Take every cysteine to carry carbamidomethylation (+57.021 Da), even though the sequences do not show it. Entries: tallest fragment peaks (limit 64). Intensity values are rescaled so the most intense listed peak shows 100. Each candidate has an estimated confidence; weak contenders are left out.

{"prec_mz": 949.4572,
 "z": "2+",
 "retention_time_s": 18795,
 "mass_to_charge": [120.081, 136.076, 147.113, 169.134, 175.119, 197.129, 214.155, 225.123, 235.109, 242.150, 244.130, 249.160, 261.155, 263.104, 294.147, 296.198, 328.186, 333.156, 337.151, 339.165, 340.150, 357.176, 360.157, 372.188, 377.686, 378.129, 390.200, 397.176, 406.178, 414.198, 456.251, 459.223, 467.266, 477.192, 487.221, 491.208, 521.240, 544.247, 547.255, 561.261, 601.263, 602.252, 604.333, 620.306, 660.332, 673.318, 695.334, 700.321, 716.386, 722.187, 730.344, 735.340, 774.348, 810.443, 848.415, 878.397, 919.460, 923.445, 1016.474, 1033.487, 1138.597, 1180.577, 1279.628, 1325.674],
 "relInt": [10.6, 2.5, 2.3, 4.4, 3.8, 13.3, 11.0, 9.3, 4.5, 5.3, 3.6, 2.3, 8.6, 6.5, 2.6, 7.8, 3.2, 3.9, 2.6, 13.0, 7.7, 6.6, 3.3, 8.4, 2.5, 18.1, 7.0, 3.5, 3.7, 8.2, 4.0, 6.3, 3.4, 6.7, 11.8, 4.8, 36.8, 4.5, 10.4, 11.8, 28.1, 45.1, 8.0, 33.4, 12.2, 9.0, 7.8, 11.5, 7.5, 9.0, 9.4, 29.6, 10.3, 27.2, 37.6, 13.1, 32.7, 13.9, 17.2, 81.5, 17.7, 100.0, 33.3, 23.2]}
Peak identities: 1180.577: y10+; 1033.487: y9+; 602.252: b5-NH3+; 848.415: y7+; 521.240: y4+; 620.306: y5+; 1279.628: y11+; 919.460: y8+; 735.340: y6+; 601.263: b5-H2O+; 378.129: DFD internal; 1016.474: y9-NH3+; 339.165: b3-H2O+; 487.221: b4-NH3+; 700.321: b6-H2O+; 214.155: a2+; 120.081: immonium F; 225.123: b2-NH3+; 261.155: y2+; 372.188: y3-H2O+; 414.198: NALD internal; 340.150: b3-NH3+; 390.200: y3+; 357.176: b3+; 263.104: DF internal; 242.150: b2+; 235.109: DF-CO internal; 333.156: FNA internal; 244.130: y2-NH3+; 360.157: VME internal; 328.186: LDV internal; 147.113: y1+
Top candidate: QLDFDVFNALDVMENK, 0.99
Mods: none
Mass error: +3.7 ppm
Share of listed intensity explained: 70%
Bonds covered: 13 of 15
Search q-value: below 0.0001
Organism: Toxoplasma gondii
Measured neutral mass: 1896.900 Da
Order taken from the database: Q1-L2, F4-D5

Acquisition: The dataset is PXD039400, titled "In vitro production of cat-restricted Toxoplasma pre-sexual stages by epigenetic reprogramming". Species in the dataset: Homo sapiens and Toxoplasma gondii RH. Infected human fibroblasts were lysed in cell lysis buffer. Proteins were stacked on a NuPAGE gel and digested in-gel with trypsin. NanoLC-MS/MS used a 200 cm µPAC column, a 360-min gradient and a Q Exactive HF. Sample details: strain: RH AP2XII-1 mAID / AP2XI-2 mAID; material: infected human foreskin fibroblast cells; genotype: AP2XII-1 and AP2XI-2 conditional double knockdown (auxin-inducible degron); treatment: indole-3-acetic acid (AP2 depletion); time: 48 h; medium: DMEM with 10% fetal bovine serum. Digestion: trypsin. The mass spectrometer used for acquisition was Q Exactive HF.